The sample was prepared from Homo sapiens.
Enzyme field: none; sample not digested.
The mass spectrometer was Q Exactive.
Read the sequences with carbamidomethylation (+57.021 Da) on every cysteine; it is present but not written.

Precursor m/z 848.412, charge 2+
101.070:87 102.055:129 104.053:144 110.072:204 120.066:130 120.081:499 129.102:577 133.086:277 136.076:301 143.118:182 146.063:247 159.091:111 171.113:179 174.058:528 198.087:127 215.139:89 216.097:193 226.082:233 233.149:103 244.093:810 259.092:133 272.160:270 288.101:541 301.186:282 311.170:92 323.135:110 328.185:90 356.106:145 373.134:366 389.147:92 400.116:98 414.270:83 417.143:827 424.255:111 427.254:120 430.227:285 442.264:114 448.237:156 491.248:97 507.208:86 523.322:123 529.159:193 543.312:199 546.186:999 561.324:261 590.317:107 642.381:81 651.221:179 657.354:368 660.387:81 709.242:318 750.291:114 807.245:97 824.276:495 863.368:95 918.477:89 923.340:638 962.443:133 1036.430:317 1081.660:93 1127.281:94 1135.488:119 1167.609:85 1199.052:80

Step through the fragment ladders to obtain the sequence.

At charge 2+, a precursor m/z of 848.412 gives a neutral mass of 1694.809 Da.

We read the y series from the C-terminus, starting from water plus a proton (19.018):
y1 120.066: +101.048 = T
y2 233.149: +113.083 = L/I
y ion 448.237: +215.088 = a gap, perhaps N + T, or Q + S
y ion 561.324: +113.087 = L/I
y ion 660.387: +99.063 = V
The gap from the last y ion to the whole peptide (MH+) is 1035.43, which corresponds to an unread stretch

b ladder from the N-terminus, baseline proton = 1.007:
b1 174.058: +173.051 = M with the terminal +42.01
b2 288.101: +114.043 = N
b3 417.143: +129.042 = E
b4 546.186: +129.043 = E
b5 709.242: +163.056 = Y
b6 824.276: +115.034 = D
b7 923.340: +99.064 = V
b8 1036.430: +113.090 = L/I
b9 1135.488: +99.058 = V

The steps fix [Acetyl]-MNEEYDVLVL<gap 215.088>LT, where a mass stands for residues that they leave open. Leu and Ile weigh the same, so both are written L.

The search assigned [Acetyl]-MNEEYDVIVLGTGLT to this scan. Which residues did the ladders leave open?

GTG weighs 215.091, for the gap of 215.088.
Total: 1694.807 Da calculated, 1694.809 Da from the precursor.

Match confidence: 99%
Peak labels: y1-H2O = 102.055 | M immonium = 104.053 | y1 = 120.066 | Y immonium = 136.076 | LG-CO internal = 143.118 | a1 = 146.063 | LG internal = 171.113 | b1 = 174.058 | GTG-H2O internal = 198.087 | y2-H2O = 215.139 | GTG internal = 216.097 | NE-H2O internal = 226.082 | y2 = 233.149 | NE internal = 244.093 | EE internal = 259.092 | y3-H2O = 272.160 | b2 = 288.101 | DVI internal = 328.185 | NEE internal = 373.134 | a3 = 389.147 | b3-NH3 = 400.116 | b3 = 417.143 | DVIV internal = 427.254 | y5-H2O = 430.227 | y5 = 448.237 | YDVI internal = 491.248 | EYDV internal = 507.208 | b4-NH3 = 529.159 | y6-H2O = 543.312 | b4 = 546.186 | y6 = 561.324 | y7-H2O = 642.381 | y7 = 660.387 | b5 = 709.242 | b6-NH3 = 807.245 | b6 = 824.276 | b7 = 923.340 | b8 = 1036.430 | b9 = 1135.488